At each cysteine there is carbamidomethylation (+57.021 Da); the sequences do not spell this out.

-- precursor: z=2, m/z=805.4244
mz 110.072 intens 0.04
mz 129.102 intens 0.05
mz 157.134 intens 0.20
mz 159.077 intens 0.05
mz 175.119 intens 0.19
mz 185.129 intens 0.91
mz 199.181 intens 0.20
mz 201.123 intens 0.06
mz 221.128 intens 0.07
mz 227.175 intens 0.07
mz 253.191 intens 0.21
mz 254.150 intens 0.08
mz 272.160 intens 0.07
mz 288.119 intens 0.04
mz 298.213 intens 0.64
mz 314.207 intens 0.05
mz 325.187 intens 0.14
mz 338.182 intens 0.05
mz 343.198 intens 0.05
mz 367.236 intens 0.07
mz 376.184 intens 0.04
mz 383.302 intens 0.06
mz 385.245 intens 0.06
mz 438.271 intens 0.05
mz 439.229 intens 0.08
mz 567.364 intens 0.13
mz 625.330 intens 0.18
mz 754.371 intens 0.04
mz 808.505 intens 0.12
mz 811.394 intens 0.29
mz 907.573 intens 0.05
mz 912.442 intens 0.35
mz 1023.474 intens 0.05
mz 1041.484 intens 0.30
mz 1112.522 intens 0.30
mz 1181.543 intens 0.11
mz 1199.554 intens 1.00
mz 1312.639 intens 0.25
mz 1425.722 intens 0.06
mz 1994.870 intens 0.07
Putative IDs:
#1 IALISAETGESVTYR: secure
Mods: none
Formula: C70H116N18O25
Monoisotopic mass: 1608.8359 Da
Precursor error: -1.0 ppm
Share of listed intensity explained: 83%
Bonds covered: 12 of 14
Measured neutral mass: 1608.834 Da
Residues whose order the peaks leave open: I1-A2, S11-V12
Ion assignments:
175.119 y1+
338.182 y2+
439.229 y3+
625.330 y5+
754.371 y6+
811.394 y7+
912.442 y8+
1041.484 y9+
1112.522 y10+
1199.554 y11+
1312.639 y12+
1425.722 y13+
185.129 b2+
298.213 b3+
1023.474 y9-H2O+
1181.543 y11-H2O+
157.134 a2+
159.077 int. SA
199.181 int. LI-CO
201.123 int. IS
227.175 int. LI
254.150 int. ISA-H2O
272.160 int. ISA
288.119 int. SAE
314.207 int. LIS
385.245 int. ALIS

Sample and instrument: Species listed for the study: Spodoptera frugiperda and Trichoplusia ni. Recorded for this sample: strain: Sf21; material: cells; extract: tryptic peptides, high pH reversed-phase prefractionated; method: MaxQuant Andromeda peak list, HCD FTMS. The proteins had been digested by trypsin. Fragments with a clear isotope pattern were recalculated as singly charged ions.